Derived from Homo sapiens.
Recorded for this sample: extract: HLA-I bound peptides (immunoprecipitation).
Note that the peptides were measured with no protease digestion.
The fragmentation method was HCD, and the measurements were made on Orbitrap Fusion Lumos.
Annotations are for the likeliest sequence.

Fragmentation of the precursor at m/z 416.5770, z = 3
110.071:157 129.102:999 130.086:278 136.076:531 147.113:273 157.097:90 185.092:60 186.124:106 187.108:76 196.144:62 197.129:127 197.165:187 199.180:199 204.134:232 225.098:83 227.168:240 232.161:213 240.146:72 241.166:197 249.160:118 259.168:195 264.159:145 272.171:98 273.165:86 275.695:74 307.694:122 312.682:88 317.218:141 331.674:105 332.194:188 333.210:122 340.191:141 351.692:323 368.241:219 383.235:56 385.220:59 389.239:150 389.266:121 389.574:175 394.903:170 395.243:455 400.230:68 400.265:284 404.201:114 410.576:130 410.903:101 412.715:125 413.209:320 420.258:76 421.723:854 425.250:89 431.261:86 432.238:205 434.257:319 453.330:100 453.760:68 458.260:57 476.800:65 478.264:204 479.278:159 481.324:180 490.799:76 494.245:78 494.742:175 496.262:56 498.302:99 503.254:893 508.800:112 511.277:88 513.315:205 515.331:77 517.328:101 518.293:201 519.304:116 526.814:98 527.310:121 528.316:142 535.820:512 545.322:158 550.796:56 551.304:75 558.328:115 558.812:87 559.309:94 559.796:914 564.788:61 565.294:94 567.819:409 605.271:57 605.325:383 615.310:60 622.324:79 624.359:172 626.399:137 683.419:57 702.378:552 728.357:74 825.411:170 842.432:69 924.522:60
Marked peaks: 147.11: y_1+ +K, 204.13: y_2+ +G, 317.22: y_3+ +L, 622.32: y_6+ +GTM(ox), 511.28: y_9++ +RDK, 567.82: y_10++ +I, 498.30: b_4+, 626.40: b_5+ +K, 683.42: b_6+ +G, 551.30: b_10++, 129.10: y_1-H2O+, 130.09: y_1-NH3+, 186.12: y_2-H2O+, 187.11: y_2-NH3+, 558.33: y_6-CH4SO+, 479.28: y_9-CH4SO++, 535.82: y_10-CH4SO++, 558.81: y_10-H2O++, 559.31: y_10-NH3++, 333.21: b_6-H2O++, 199.18: a_2+, 395.24: p-CH4SO+++, 410.58: p-H2O+++, 410.90: p-NH3+++, 624.36: p++
Assignment: IIRDKGTM(ox)LGK, probability 0.99
Formula: C53H98N16O16S
Calculated mass: 1246.7067 Da
Precursor error: +1.9 ppm
Share of listed intensity explained: 29%
Bonds covered: 8 of 10
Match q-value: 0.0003
Observed mass: 1246.709 Da
Residues whose order the peaks leave open: R3-D4, T7-M8